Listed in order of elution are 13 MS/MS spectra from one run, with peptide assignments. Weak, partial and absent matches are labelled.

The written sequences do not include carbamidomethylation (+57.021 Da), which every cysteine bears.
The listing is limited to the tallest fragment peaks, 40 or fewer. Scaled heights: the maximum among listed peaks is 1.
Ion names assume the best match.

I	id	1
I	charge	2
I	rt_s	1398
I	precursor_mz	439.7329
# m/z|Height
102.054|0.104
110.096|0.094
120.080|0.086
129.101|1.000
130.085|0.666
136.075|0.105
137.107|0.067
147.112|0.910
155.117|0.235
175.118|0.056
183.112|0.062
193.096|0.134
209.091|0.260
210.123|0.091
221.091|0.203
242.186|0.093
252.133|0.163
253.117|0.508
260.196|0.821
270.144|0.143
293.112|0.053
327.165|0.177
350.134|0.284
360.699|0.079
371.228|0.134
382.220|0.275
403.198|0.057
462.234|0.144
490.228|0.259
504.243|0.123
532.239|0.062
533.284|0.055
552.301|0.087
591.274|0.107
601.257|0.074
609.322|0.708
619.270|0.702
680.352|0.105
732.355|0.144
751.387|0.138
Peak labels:
y_1+ +K	147.112
y_2+ +L	260.196
y_4+ +YE	552.301
y_5+ +G	609.322
b_2+ +(+26)-DK	270.144
b_3+ +G	327.165
b_4+ +Y	490.228
b_5+ +E	619.270
b_6+ +L	732.355
y_1-H2O+	129.101
y_1-NH3+	130.085
y_2-H2O+	242.186
y_3-H2O+	371.228
y_6-NH3++	360.699
b_2-H2O+	252.133
b_2-NH3+	253.117
b_5-H2O+	601.257
a_4+	462.234
a_5+	591.274
int(GY-CO)	193.096
int(GY)	221.091
int(YE)	293.112
int(GYE)	350.134
imm E	102.054
imm Y	136.075
Plausible peptides:
- (+26)-DKGYELK (probable, 90%)
Mods: an acetaldehyde adduct on the N-terminus
Bonds covered: 5 of 6
From protein: Dihydrolipoyl dehydrogenase (Fjoh_4676, A5FAU2)
Protein's organism: Flavobacterium johnsoniae
Observed mass: 877.451 Da
Residues whose order the peaks leave open: D1-K2

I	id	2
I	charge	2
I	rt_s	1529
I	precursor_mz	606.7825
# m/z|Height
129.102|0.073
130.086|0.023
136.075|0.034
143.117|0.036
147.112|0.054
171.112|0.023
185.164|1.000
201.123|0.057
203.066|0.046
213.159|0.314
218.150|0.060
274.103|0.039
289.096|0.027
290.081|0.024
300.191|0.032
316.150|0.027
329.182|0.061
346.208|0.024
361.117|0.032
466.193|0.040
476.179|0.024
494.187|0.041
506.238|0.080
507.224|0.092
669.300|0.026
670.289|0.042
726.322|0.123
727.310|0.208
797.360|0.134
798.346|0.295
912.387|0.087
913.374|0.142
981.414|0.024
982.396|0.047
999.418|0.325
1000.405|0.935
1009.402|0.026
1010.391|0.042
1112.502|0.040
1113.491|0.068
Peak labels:
y_1+ +K	147.112
y_2+ +A	218.150
y_4+ +CQ(deam)	507.224
y_5+ +Y	670.289
y_6+ +G	727.310
y_7+ +A	798.346
y_8+ +D	913.374
y_9+ +S	1000.405
y_10+ +L	1113.491
b_2+ +VL	213.159
b_3+ +S	300.191
y_1-H2O+	129.102
y_1-NH3+	130.086
y_2-NH3+	201.123
y_3-H2O+	329.182
y_9-H2O+	982.396
a_2+	185.164
int(SD)	203.066
int(SDA)	274.103
int(CQ(deam))	290.081
int(LSD)	316.150
int(CQ(deam)A)	361.117
imm Y	136.075
Plausible peptides:
- VLSDAGYCQ(deam)AK (possible, 55%)
- VLSDAGYCQAK as its M+1 isotope (unlikely, 10%)
The 1 Da shift has two readings: isotope or deamidation.
Observed mass: 1211.550 Da

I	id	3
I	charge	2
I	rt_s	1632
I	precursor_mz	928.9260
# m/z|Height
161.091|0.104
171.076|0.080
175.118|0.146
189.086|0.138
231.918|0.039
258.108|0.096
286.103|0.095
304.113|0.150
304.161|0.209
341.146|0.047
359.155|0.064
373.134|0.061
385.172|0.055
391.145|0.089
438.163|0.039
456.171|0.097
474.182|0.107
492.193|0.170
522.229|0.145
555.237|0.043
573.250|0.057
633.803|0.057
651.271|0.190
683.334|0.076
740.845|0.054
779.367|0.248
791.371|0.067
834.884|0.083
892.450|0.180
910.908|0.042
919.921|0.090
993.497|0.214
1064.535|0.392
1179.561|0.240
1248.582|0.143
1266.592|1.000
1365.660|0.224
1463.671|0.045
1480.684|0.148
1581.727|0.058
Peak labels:
y_1+ +R	175.118
y_2+ +E	304.161
y_3+ +W(diox)	522.229
y_4+ +E	651.271
y_5+ +K	779.367
y_6+ +I	892.450
y_7+ +T	993.497
y_8+ +A	1064.535
y_9+ +D	1179.561
y_10+ +S	1266.592
y_10++	633.803
y_11+ +V	1365.660
y_11++	683.334
y_12+ +D	1480.684
y_12++	740.845
y_13+ +T	1581.727
y_13++	791.371
y_14++ +S	834.884
b_2+ +TS	189.086
b_5+ +STD	492.193
y_10-H2O+	1248.582
y_12-NH3+	1463.671
b_2-H2O+	171.076
b_3-H2O+	258.108
b_4-H2O+	359.155
b_5-H2O+	474.182
b_6-H2O+	573.250
a_2+	161.091
precursor-H2O++	919.921
int(STD-H2O)	286.103
int(STD)	304.113
int(SSTD)	391.145
Plausible peptides:
- TSSTDVSDATIKEW(diox)ER (probable, 90%)
Mods: dioxidation on W14
Bonds covered: 14 of 15
From protein: UspA domain protein (Fjoh_2708, A5FGE1)
Protein's organism: Flavobacterium johnsoniae
Observed mass: 1855.837 Da
Residues whose order the peaks leave open: T1-S2

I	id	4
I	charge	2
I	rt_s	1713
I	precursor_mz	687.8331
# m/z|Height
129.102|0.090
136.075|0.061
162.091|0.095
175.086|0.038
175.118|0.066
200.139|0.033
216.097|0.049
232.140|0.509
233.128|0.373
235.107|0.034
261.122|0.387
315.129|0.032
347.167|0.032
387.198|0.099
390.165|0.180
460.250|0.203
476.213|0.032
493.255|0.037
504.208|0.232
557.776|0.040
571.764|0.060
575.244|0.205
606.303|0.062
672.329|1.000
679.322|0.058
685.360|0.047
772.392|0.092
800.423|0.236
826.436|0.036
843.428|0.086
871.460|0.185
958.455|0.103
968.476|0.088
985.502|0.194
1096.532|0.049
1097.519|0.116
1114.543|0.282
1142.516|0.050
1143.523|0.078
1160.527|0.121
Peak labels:
y_1+ +R	175.118
y_2+ +G	232.140
y_3+ +D	347.167
y_4+ +L	460.250
y_6+ +PD	672.329
y_7+ +K	800.423
y_8+ +A	871.460
y_9+ +N	985.502
y_9++	493.255
y_10+ +E	1114.543
y_10++	557.776
b_2+ +(+26)-YA	261.122
b_3+ +E	390.165
b_4+ +N	504.208
b_5+ +A	575.244
b_10+	1143.523
y_9-NH3+	968.476
y_10-H2O+	1096.532
y_10-NH3+	1097.519
a_1+	162.091
a_2+	233.128
a_4+	476.213
precursor-NH3++	679.322
int(AK)	200.139
int(AEN)	315.129
imm Y	136.075
Plausible peptides:
- (+26)-YAENAKPDLDGR (possible, 50%)
Observed mass: 1373.652 Da

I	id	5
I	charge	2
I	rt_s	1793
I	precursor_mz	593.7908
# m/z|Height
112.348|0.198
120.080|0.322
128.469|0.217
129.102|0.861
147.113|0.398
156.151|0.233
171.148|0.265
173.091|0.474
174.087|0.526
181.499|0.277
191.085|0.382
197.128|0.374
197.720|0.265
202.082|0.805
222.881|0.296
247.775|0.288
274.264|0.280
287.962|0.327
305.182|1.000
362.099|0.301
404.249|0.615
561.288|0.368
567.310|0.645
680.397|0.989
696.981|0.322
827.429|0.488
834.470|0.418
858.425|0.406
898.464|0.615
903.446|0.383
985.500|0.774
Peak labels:
y_1+ +K	147.113
y_3+ +SA	305.182
y_4+ +V	404.249
y_7+ +M(diox)LF	827.429
y_8+ +A	898.464
y_9+ +S	985.500
b_2+ +NS	202.082
y_1-H2O+	129.102
a_2+	174.087
imm F	120.080
Plausible peptides:
- NSSAM(diox)LFVSAK (probable, 85%)
Mods: dioxidation on M5
Bonds covered: 6 of 10
From protein: Succinate dehydrogenase/fumarate reductase iron-sulfur subunit (Fjoh_0675, A5FM51)
Protein's organism: Flavobacterium johnsoniae
Observed mass: 1185.567 Da
Residues whose order the peaks leave open: N1-S2, M5-F7, S9-A10

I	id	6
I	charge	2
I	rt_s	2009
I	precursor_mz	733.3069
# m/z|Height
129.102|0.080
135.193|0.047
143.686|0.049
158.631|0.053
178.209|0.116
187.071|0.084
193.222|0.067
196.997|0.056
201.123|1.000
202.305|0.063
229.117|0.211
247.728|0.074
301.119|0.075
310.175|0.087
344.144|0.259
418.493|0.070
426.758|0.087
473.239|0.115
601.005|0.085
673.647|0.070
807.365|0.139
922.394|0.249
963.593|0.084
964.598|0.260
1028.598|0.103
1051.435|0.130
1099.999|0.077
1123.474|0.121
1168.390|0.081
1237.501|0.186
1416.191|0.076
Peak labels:
y_2+ +YK	310.175
y_3+ +Y	473.239
y_6+ +GNY	807.365
y_7+ +N(deam)	922.394
y_8+ +E	1051.435
y_10+ +DA	1237.501
b_2+ +DI	229.117
b_3+ +D	344.144
y_1-H2O+	129.102
a_2+	201.123
int(DA)	187.071
Plausible peptides:
- DIDAEN(deam)GNYYYK (confident, 98%)
Mods: deamidation on N6
Bonds covered: 7 of 11
From protein: PKD domain containing protein (Fjoh_4750, A5FAL4)
Protein's organism: Flavobacterium johnsoniae
Observed mass: 1464.599 Da
Residues whose order the peaks leave open: D1-I2, G7-Y9, Y11-K12

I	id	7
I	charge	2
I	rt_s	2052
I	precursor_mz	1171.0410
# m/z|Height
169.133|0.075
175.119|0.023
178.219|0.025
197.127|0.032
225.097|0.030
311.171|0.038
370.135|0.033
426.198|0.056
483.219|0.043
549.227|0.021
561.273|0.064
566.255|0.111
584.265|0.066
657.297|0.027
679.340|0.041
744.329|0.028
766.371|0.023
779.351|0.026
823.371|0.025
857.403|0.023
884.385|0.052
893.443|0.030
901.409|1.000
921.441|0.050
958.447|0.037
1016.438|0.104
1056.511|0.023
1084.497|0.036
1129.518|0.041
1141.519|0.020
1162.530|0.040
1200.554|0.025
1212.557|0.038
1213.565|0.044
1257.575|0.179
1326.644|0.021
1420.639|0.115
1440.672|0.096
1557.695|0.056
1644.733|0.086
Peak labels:
y_1+ +R	175.119
y_6+	561.273
y_9+ +PNE	901.409
y_10+ +D	1016.438
y_11+ +I	1129.518
y_12+ +A	1200.554
y_13+ +G	1257.575
y_14+ +Y	1420.639
y_15+ +H	1557.695
y_15++	779.351
y_16+ +S	1644.733
y_19++ +GTI	958.447
b_2+ +(+26)-AV	197.127
b_3+ +N	311.171
b_4+ +D	426.198
b_5+ +G	483.219
b_6+ +T	584.265
b_9+ +ISH	921.441
b_10+ +Y	1084.497
b_11+ +G	1141.519
b_12+ +A	1212.557
b_14+ +ID	1440.672
y_9-NH3+	884.385
b_6-H2O+	566.255
b_7-H2O+	679.340
b_8-H2O+	766.371
a_2+	169.133
a_9+	893.443
a_10+	1056.511
precursor-NH3++	1162.530
int(SH)	225.097
b_12+ 13C	1213.565
Plausible peptides:
- (+26)-AVNDGTISHYGAIDPNEGGNTGR (probable, 85%)
Mods: an acetaldehyde adduct on the N-terminus
Bonds covered: 15 of 22
From protein: TonB-dependent receptor (Fjoh_3901, A5FD15)
Protein's organism: Flavobacterium johnsoniae
Observed mass: 2340.067 Da
Residues whose order the peaks leave open: A1-V2, P15-E17, G18-G22

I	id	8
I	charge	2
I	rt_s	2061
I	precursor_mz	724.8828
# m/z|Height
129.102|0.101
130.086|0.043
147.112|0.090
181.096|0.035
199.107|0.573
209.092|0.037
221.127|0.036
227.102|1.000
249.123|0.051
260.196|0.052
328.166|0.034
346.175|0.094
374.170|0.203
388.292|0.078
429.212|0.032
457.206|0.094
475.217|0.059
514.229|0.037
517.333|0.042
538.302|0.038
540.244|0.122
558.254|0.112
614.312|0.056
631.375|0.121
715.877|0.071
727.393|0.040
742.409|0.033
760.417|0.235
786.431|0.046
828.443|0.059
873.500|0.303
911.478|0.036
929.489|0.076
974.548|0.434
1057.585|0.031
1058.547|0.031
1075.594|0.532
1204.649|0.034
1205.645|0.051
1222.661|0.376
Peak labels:
y_1+ +K	147.112
y_2+ +I	260.196
y_3+ +K	388.292
y_4+ +E	517.333
y_5+ +N	631.375
y_6+ +E	760.417
y_7+ +I	873.500
y_8+ +T	974.548
y_9+ +T	1075.594
y_9++	538.302
y_10+ +F	1222.661
b_2+ +(+26)-EA	227.102
b_3+ +F	374.170
b_4+ +T	475.217
y_1-H2O+	129.102
y_1-NH3+	130.086
y_6-H2O+	742.409
y_9-H2O+	1057.585
y_10-H2O+	1204.649
y_10-NH3+	1205.645
b_2-H2O+	209.092
b_4-H2O+	457.206
b_5-H2O+	558.254
a_2+	199.107
a_3+	346.175
precursor-H2O++	715.877
int(FT-CO)	221.127
int(FT)	249.123
Plausible peptides:
- (+26)-EAFTTIENEKIK (probable, 85%)
Mods: an acetaldehyde adduct on the N-terminus
Bonds covered: 10 of 11
From protein: Membrane protein insertase YidC (yidC, A5FHA5)
Protein's organism: Flavobacterium johnsoniae
Observed mass: 1447.751 Da
Residues whose order the peaks leave open: E1-A2

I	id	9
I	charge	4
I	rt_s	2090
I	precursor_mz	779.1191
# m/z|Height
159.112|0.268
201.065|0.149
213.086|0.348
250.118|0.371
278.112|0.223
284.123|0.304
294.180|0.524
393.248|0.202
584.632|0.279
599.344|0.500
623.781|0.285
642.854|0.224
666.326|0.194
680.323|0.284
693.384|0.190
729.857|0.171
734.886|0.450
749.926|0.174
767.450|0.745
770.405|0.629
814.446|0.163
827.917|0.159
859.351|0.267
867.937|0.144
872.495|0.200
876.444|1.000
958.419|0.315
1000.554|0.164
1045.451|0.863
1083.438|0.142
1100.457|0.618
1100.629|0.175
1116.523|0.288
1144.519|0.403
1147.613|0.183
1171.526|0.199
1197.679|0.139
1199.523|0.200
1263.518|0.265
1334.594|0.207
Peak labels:
y_2+ +FK	294.180
y_3+ +V	393.248
y_8+	872.495
y_9+ +Q	1000.554
y_10+ +F	1147.613
y_13++ +PSH	734.886
y_14++ +A	770.405
y_15++ +D	827.917
y_16++ +P	876.444
y_16+++	584.632
b_12+	1263.518
y_16-NH3++	867.937
a_2+	278.112
int(PDA)	284.123
Plausible peptides:
- W(diox)SVSGDREDAAGVPDAPSHFQHTAGLVFK (unlikely, 35%)
Observed mass: 3112.447 Da

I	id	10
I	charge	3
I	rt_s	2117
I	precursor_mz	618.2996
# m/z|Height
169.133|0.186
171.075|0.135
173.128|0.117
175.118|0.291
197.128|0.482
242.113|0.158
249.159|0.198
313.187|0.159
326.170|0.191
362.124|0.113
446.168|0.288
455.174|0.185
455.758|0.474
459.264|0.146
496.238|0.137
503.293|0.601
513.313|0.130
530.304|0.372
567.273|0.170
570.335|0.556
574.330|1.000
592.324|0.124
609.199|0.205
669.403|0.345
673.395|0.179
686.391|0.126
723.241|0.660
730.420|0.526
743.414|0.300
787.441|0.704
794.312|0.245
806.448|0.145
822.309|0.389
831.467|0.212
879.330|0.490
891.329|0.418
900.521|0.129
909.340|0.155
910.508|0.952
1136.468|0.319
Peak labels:
y_1+ +R	175.118
y_5+	503.293
y_6+ +A	574.330
y_7+ +V	673.395
y_8+ +G	730.420
y_9+ +T	831.467
b_5+	609.199
b_6+ +N	723.241
b_6++	362.124
b_7+ +V	822.309
b_8+ +S	909.340
b_8++	455.174
b_8-H2O+	891.329
b_8-H2O++	446.168
a_7+	794.312
Plausible peptides:
- HNFGENVSLTGVAGGTIR, carrying an aluminium ion in place of three protons (+23.958 Da) at an undetermined site (probable, 90%)
From protein: SusC-like TonB-dependent receptor (Fjoh_0403, A5FMY7)
Protein's organism: Flavobacterium johnsoniae
Observed mass: 1851.877 Da

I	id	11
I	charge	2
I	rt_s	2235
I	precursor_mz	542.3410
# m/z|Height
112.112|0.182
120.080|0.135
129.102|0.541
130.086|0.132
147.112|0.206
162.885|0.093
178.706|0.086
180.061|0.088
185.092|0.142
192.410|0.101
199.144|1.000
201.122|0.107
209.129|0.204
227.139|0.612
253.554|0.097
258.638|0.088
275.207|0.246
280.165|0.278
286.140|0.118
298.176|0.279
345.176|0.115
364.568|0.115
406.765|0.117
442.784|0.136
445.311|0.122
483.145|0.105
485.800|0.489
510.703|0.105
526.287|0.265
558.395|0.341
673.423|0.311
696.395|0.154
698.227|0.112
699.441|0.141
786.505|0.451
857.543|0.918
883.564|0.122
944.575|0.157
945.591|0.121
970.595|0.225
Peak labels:
y_1+ +K	147.112
y_2+ +K	275.207
y_4+ +GI	445.311
y_5+ +L	558.395
y_6+ +D	673.423
y_7+ +L	786.505
y_8+ +A	857.543
y_9+ +S	944.575
b_2+ +(+26)-IS	227.139
b_3+ +A	298.176
b_5+ +LD	526.287
b_7+ +LG	696.395
y_1-H2O+	129.102
y_1-NH3+	130.086
b_2-H2O+	209.129
b_3-H2O+	280.165
a_1+	112.112
a_2+	199.144
int(DLG)	286.140
Plausible peptides:
- (+26)-ISALDLGIKK (possible, 50%)
Observed mass: 1082.667 Da

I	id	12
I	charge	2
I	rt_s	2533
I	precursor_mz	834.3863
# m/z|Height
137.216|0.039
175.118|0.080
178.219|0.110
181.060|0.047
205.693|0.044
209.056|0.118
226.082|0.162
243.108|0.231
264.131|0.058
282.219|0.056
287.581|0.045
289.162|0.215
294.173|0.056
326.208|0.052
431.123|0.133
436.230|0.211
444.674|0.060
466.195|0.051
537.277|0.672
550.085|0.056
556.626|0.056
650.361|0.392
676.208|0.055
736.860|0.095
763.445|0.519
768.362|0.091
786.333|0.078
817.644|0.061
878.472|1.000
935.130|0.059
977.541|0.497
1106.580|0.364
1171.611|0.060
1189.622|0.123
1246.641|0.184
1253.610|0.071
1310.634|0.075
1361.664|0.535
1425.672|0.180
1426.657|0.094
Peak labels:
y_1+ +R	175.118
y_3+ +GG	289.162
y_4+ +F	436.230
y_5+ +T	537.277
y_6+ +I	650.361
y_7+ +I	763.445
y_8+ +D	878.472
y_9+ +V	977.541
y_10+ +E	1106.580
y_11+ +M(ox)	1253.610
y_12+ +G	1310.634
y_13+ +N(deam)	1425.672
b_2+ +NQ	243.108
y_11-CH4SO+	1189.622
y_12-CH4SO+	1246.641
y_13-CH4SO+	1361.664
y_14-H2O++	768.362
b_2-NH3+	226.082
Plausible peptides:
- NQN(deam)GM(ox)EVDIITFGGR (probable, 90%)
Mods: deamidation on N3 and oxidation on M5
Bonds covered: 12 of 14
From protein: Aldose 1-epimerase (Fjoh_1122, A5FKW4)
Protein's organism: Flavobacterium johnsoniae
Observed mass: 1666.758 Da
Residues whose order the peaks leave open: N1-Q2

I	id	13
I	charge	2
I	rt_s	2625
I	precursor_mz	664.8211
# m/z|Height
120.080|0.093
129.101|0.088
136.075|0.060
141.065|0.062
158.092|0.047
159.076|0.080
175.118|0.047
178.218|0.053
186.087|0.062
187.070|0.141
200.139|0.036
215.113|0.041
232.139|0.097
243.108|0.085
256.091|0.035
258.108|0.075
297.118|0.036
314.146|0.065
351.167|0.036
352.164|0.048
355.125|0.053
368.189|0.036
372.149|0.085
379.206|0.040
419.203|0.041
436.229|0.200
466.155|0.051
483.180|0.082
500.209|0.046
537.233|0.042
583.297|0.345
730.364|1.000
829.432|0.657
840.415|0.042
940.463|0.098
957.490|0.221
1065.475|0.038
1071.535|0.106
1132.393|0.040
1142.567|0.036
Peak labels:
y_1+ +R	175.118
y_2+ +G	232.139
y_3+ +F	379.206
y_4+ +G	436.229
y_5+ +F	583.297
y_6+ +F	730.364
y_7+ +V	829.432
y_8+ +Q	957.490
y_9+ +N	1071.535
y_10+ +A	1142.567
b_2+ +AD	187.070
b_3+ +A	258.108
b_4+ +N	372.149
b_5+ +Q	500.209
y_1-NH3+	158.092
y_2-NH3+	215.113
y_4-NH3+	419.203
y_8-NH3+	940.463
b_4-NH3+	355.125
b_5-NH3+	483.180
a_2+	159.076
int(AN)	186.087
int(NQ)	243.108
int(ANQ)	314.146
int(FFG)	352.164
imm F	120.080
Plausible peptides:
- ADANQVFFGFGR (confident, 99%)
Mods: none
Bonds covered: 10 of 11
From protein: SusC-like TonB-dependent receptor (Fjoh_0736, A5FLZ8)
Protein's organism: Flavobacterium johnsoniae
Observed mass: 1327.628 Da
Residues whose order the peaks leave open: A1-D2

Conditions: Taxon: Flavobacterium johnsoniae UW101. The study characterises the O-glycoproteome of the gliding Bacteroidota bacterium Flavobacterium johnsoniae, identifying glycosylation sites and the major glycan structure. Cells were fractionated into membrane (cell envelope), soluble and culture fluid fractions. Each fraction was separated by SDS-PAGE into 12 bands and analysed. The sample: strain: UW101; extract: SDS-PAGE gel bands, trypsin digest. Cleavage enzyme: trypsin. Instrument: Orbitrap Fusion Lumos.